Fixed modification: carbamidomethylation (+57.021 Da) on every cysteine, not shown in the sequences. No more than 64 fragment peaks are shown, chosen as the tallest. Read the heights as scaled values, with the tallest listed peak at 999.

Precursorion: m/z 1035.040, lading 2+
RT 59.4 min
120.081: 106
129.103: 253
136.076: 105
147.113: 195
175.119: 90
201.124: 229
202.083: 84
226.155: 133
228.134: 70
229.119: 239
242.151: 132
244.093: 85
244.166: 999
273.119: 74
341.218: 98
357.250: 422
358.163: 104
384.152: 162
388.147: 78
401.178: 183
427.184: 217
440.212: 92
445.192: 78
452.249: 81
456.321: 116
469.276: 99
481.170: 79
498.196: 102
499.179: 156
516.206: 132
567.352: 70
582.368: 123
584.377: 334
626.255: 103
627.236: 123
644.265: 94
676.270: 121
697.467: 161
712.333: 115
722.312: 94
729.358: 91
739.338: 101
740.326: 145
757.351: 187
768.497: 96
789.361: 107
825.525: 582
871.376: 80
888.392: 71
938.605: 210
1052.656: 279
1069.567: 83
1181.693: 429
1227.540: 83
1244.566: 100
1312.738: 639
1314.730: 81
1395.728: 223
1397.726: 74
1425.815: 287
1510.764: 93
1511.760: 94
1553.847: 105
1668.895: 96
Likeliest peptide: GASNADQLMENIGAIQVLPK
Match confidence: secure, 99%
PTMs: none
Chemical formula: C88H149N25O30S
Matched intensity: 73%
Species: Homo sapiens
What each peak is:
120.081: 106 (?)
129.103: 253 (y1-H2O)
136.076: 105 (?)
147.113: 195 (y1)
175.119: 90 (?)
201.124: 229 (?)
202.083: 84 (int(SN))
226.155: 133 (y2-H2O)
228.134: 70 (int(NI))
229.119: 239 (?)
242.151: 132 (int(QL))
244.093: 85 (int(DQ))
244.166: 999 (y2)
273.119: 74 (int(ASN))
341.218: 98 (int(IQV))
357.250: 422 (y3)
358.163: 104 (?)
384.152: 162 (b5-NH3)
388.147: 78 (int(SNAD))
401.178: 183 (b5)
427.184: 217 (?)
440.212: 92 (?)
445.192: 78 (?)
452.249: 81 (?)
456.321: 116 (y4)
469.276: 99 (?)
481.170: 79 (?)
498.196: 102 (b6-H2O)
499.179: 156 (b6-NH3)
516.206: 132 (b6)
567.352: 70 (y5-NH3)
582.368: 123 (?)
584.377: 334 (y5)
626.255: 103 (b7-H2O)
627.236: 123 (b7-NH3)
644.265: 94 (b7)
676.270: 121 (?)
697.467: 161 (y6)
712.333: 115 (?)
722.312: 94 (?)
729.358: 91 (a8)
739.338: 101 (b8-H2O)
740.326: 145 (b8-NH3)
757.351: 187 (b8)
768.497: 96 (y7)
789.361: 107 (?)
825.525: 582 (y8)
871.376: 80 (b9-NH3)
888.392: 71 (b9)
938.605: 210 (y9)
1052.656: 279 (y10)
1069.567: 83 (?)
1181.693: 429 (y11)
1227.540: 83 (b12-NH3)
1244.566: 100 (b12)
1312.738: 639 (y12)
1314.730: 81 (?)
1395.728: 223 (?)
1397.726: 74 (?)
1425.815: 287 (y13)
1510.764: 93 (?)
1511.760: 94 (?)
1553.847: 105 (?)
1668.895: 96 (y15)

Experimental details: Sample origin: Homo sapiens. Fragmentation by HCD.